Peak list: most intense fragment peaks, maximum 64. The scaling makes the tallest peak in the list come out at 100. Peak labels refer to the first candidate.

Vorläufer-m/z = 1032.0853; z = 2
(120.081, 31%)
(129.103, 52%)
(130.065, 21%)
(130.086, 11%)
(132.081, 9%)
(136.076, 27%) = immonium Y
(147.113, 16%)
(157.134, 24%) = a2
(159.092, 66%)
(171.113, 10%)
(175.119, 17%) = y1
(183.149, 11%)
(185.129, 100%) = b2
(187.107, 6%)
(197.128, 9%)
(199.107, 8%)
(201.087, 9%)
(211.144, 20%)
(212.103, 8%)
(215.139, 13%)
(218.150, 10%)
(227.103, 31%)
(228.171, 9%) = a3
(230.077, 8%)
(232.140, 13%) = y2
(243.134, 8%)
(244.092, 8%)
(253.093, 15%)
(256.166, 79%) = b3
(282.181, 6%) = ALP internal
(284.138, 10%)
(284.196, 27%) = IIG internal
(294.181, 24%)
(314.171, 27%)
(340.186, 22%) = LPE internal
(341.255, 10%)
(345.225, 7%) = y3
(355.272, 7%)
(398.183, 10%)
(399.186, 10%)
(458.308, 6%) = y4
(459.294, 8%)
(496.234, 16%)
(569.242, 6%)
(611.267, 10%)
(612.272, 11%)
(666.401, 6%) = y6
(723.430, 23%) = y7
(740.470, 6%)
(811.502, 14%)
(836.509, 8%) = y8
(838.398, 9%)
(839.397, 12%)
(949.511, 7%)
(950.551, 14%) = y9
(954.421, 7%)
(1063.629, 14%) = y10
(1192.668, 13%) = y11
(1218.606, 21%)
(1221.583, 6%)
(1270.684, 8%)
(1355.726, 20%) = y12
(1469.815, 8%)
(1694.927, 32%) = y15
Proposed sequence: IAALPELYELNIGHAIIGR
P(correct): 99%
Mass error: -0.7 ppm | Explained intensity: 43% | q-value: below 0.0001 | Source protein: Pyridoxine 5'-phosphate synthase (pdxJ, B4F044) | Protein positions: 203-221 | Protein's organism: Proteus mirabilis | Observed mass: 2062.156 Da

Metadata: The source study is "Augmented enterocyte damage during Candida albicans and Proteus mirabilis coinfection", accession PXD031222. Organisms in this study: Candida albicans and Proteus mirabilis HI4320. Pellets were bead-beaten in SDS lysis buffer; supernatants were concentrated on C4 SPE. Proteins were reduced, alkylated, acetone-precipitated and digested with trypsin/LysC. Nano-LC on a 50 cm C18 column, positive ESI, Q Exactive HF data-dependent Top15 HCD, label-free. Recorded for this sample: strain: HI4320; medium: KBM cell culture medium; treatment: none (unconditioned medium); time: 5 h. Enzyme used for proteolysis: trypsin. The measurements were made on Q Exactive HF.